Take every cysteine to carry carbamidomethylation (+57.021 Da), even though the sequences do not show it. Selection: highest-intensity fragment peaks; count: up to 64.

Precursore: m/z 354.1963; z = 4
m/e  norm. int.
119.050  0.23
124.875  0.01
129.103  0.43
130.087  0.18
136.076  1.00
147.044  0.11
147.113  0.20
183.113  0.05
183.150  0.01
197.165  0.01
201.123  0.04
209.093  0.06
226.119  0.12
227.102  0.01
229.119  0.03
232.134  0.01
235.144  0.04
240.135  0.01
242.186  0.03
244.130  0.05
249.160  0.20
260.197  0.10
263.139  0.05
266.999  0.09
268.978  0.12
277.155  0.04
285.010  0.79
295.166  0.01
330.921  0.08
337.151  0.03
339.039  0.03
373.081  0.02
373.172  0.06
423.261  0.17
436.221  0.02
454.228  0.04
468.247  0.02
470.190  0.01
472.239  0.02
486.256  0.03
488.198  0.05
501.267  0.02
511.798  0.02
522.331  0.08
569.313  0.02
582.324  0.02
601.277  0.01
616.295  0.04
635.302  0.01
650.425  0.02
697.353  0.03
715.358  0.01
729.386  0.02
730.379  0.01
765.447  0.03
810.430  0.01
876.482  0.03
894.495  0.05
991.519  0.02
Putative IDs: {"YLDKEDKVYLK": "near certain, 99%"}
PTMs: none | Elemental formula: C66H104N14O20 | Calculated mass: 1412.7551 Da | Error: +0.7 ppm | Explained intensity: 59% | Backbone bonds with an ion: 9 of 10 | From protein: Cerebellin-4 (CBLN4, Q9NTU7) | Organism: Homo sapiens | Precursor neutral mass: 1412.756 Da
Fragment ions:
147.113 → y1
260.197 → y2
423.261 → y3
522.331 → y4
650.425 → y5
765.447 → y6
894.495 → y7
511.798 → y8^2
569.313 → y9^2
277.155 → b2
991.519 → b8
129.103 → y1-18
130.087 → y1-17
242.186 → y2-18
876.482 → y7-18
249.160 → a2
201.123 → int. LD-28
229.119 → int. LD
235.144 → int. VY-28
244.130 → int. DK
263.139 → int. VY
373.172 → int. DKE
472.239 → int. EDKV
486.256 → int. LDKE
488.198 → int. DKED
501.267 → int. KEDK
136.076 → immonium Y

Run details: The sample was prepared from Homo sapiens. Fragmentation used: HCD.